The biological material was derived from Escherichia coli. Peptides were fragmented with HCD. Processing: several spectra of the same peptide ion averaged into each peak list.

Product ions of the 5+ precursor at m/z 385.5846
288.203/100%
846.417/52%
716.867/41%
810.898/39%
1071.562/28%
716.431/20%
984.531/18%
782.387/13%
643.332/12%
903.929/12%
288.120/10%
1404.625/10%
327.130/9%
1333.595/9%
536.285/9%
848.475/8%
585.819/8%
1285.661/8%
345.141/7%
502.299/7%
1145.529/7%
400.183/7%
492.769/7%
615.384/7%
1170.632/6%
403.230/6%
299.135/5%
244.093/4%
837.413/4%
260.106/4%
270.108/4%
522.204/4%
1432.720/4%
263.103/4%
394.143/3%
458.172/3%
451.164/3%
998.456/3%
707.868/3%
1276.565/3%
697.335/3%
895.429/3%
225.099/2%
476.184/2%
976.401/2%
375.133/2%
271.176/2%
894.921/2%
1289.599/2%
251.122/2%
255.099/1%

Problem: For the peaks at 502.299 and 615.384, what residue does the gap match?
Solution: Between the peaks lies a gap of 113.085, matching leucine or isoleucine (L/I), for which the residue mass is 113.084.

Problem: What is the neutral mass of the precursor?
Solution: 1922.887 Da, found by subtracting 1.00728 from the m/z and multiplying the difference by 5.

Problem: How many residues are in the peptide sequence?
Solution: 17 residues long.

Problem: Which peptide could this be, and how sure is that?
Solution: TDAGM[+15.9949]FDVSHMTIVDLR
Posterior probability: 0.99
Next best: none in contention

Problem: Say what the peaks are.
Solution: 225.10 -> internal SH, 244.09 -> internal DAG, 263.10 -> internal FD, 270.11 -> b3-H2O, 271.18 -> y2-NH3, 288.12 -> b3, 288.20 -> y2, 327.13 -> b4-H2O, 345.14 -> b4, 403.23 -> y3, 492.77 -> y8++, 502.30 -> y4, 536.29 -> y9++, 585.82 -> y10++, 615.38 -> y5, 643.33 -> y11++, 707.87 -> y12-H2O++, 716.43 -> y6, 716.87 -> y12++, 984.53 -> y8, 1071.56 -> y9, 1170.63 -> y10, 1285.66 -> y11, 1432.72 -> y12

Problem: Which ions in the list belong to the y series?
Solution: y2, y3, y4, y5, y6, y8, y9, y10, y11 and y12.

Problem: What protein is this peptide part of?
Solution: Aminomethyltransferase (gcvT, P27248), residues 42 to 58.